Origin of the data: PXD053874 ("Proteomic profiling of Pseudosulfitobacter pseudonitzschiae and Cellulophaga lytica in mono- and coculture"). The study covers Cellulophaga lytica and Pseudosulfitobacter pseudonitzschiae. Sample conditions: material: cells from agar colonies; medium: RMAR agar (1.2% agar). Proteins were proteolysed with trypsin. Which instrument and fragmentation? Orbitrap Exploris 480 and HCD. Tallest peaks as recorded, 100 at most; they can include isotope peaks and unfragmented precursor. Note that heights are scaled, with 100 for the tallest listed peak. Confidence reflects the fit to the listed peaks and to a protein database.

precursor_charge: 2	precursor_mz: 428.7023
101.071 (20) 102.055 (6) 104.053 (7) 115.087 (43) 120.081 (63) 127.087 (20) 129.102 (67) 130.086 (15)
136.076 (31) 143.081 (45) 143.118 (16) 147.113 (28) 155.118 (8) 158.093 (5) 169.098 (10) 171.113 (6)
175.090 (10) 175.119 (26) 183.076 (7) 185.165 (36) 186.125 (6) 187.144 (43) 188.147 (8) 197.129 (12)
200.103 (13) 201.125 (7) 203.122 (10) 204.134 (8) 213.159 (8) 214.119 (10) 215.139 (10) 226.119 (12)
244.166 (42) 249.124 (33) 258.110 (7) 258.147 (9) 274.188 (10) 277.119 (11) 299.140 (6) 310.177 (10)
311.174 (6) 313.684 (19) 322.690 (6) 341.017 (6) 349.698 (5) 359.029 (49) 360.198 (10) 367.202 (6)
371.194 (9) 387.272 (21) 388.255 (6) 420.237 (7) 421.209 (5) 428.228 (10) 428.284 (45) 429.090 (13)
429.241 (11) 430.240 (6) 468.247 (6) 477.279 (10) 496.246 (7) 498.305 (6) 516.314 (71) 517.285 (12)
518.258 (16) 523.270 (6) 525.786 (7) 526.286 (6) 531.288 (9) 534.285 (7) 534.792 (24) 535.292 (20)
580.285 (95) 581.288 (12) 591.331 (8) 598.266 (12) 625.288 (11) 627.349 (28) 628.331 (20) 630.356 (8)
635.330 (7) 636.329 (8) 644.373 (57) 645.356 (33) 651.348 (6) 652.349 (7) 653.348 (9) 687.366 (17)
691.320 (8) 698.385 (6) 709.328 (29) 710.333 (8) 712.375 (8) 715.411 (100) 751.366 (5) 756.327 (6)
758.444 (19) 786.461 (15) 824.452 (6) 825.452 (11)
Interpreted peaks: 175.119 y1+; 360.198 y3+; 580.285 y5+; 709.328 y6+; 277.119 b2+; 158.093 y1-NH3+; 691.320 y6-H2O+; 249.124 a2+; 102.055 immonium E; 120.081 immonium F; 136.076 immonium Y; 581.288 y5+ isotope; 710.333 y6+ isotope
Best hit: FEGYANR
Match probability: 0.99
Modified residues: none
Chemical formula: C38H53N11O12
Mass error: +3.0 ppm
Species: Cellulophaga lytica
Order not shown by the fragments: G3-Y4, A5-N6
Likely co-fragmented peptide: AAAQEIVR (2+), giving 143.081 b2+; 214.119 b3+; 274.188 y2+; 387.272 y3+; 516.314 y4+; 644.373 y5+; 715.411 y6+